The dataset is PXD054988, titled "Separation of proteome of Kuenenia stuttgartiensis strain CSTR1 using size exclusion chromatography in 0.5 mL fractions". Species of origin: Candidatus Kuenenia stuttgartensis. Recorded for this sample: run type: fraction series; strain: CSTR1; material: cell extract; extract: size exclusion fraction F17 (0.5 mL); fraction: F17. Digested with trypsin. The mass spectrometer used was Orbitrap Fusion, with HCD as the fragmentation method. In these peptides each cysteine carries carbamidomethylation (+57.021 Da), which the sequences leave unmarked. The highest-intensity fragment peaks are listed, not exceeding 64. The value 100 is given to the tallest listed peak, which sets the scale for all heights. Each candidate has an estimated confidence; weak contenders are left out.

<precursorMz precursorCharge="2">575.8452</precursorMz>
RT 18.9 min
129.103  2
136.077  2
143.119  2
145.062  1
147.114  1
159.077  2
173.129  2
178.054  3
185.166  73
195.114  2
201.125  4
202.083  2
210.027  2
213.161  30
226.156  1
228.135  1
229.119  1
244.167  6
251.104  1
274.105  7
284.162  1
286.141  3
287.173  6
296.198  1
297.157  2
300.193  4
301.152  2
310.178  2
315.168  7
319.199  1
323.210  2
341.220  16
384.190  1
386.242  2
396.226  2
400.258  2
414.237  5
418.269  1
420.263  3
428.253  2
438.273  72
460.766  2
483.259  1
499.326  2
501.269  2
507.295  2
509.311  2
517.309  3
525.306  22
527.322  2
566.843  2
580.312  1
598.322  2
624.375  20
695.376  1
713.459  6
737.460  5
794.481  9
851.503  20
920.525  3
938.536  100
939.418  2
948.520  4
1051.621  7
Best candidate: VLSGGIVSPPPK, probability 99%
Calculated monoisotopic mass: 1149.6758 Da | Mass error: +0.1 ppm | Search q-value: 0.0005 | Order not shown by the fragments: none
Fragment ions:
938.536: y10+
185.166: a2+
438.273: y4+
213.161: b2+
525.306: y5+
624.375: y6+
851.503: y9+
341.220: y3+
794.481: y8+
1051.621: y11+
315.168: internal LSGG
244.167: y2+
414.237: b5+
737.460: y7+
201.125: internal LS
300.193: b3+
920.525: y10-H2O+
517.309: y11-H2O++
420.263: y4-H2O+
396.226: b5-H2O+
129.103: y1-H2O+
386.242: a5+
202.083: internal SGG
499.326: a6+
460.766: y10-H2O++
173.129: internal LS-CO
509.311: b6-H2O+
195.114: internal PP
566.843: prec-H2O++
323.210: y3-H2O+
527.322: b6+
507.295: y5-H2O+
147.114: y1+
226.156: y2-H2O+
228.135: internal GGI
284.162: internal VSP
145.062: internal SG
Probable co-eluting peptide: TGDYPVVVTAK/2 at m/z 575.31, with b2+ 159.077, b3+ 274.105, y3+ 319.199, y4+ 418.269, y7+ 713.459